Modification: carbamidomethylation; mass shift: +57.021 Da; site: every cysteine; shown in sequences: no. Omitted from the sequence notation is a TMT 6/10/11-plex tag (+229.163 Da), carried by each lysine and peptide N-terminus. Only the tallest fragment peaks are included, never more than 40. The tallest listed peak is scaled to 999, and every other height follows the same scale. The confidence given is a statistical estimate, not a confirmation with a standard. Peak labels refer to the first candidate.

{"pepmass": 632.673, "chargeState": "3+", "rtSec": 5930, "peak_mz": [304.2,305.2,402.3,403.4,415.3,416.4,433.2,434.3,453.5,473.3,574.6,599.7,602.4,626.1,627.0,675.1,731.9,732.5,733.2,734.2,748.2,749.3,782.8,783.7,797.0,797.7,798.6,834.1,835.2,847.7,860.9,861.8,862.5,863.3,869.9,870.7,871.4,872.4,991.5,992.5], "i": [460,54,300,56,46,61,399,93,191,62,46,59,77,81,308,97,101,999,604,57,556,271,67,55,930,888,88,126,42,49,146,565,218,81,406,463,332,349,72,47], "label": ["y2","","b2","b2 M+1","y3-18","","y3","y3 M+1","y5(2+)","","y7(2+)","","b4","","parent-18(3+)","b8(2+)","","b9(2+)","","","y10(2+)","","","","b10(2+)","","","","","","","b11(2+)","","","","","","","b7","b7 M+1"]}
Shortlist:
1) GDLSFLEKDEER (prob. 99%)
Elemental formula: C77[13C]8H136N18[15N]2O28
Calculated mass: 1895.0042 Da
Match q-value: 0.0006
Species: Sparus aurata
Precursor neutral mass: 1894.997 Da

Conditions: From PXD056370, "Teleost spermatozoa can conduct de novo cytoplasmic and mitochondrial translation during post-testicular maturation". This sample is of Sparus aurata origin. Proteins were digested with trypsin. Fragmentation method: CID. Fragment m/z values are accurate only to about 0.5.